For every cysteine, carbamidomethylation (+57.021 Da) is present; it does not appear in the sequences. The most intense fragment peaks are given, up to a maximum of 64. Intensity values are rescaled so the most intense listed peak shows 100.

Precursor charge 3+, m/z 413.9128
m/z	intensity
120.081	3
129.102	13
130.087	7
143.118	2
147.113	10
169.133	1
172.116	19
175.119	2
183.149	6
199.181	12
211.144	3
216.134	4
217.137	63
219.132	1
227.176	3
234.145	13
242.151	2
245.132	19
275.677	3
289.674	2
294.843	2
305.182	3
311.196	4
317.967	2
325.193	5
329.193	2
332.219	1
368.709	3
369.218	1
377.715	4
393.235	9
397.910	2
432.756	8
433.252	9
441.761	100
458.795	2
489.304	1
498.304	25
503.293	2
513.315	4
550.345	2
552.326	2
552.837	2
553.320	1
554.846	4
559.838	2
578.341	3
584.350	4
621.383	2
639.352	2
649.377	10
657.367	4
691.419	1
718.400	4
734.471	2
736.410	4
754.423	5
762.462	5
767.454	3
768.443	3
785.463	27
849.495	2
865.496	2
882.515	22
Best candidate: MLLPPRNIASK (confidence 99%)
Formula: C55H98N16O14S
Calculated monoisotopic mass: 1238.7169 Da
Backbone bonds with an ion: 8 of 10
Neutral mass: 1238.717 Da
Order not fixed by the main ion series: R6-I8
Annotated peaks:
y8^2 441.761
a2 217.137
y7 785.463
y9^2 498.304
y8 882.515
b2 245.132
y2 234.145
y1-H2O 129.102
int LL-CO 199.181
int PPRNIA 649.377
y1 147.113
y8-NH3^2 433.252
y7^2 393.235
y8-H2O^2 432.756
y1-NH3 130.087
int LP-CO 183.149
y10^2 554.846
y2-H2O 216.134
int LP 211.144
int PPRNI 578.341
int LL 227.176
y7-H2O 767.454
y3 305.182
y7-NH3 768.443
b5 552.326
y8^3 294.843
y8-NH3 865.496

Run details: Sample conditions: run type: standard. The experiment used HCD for fragmentation. Sample: chemically synthesised peptides.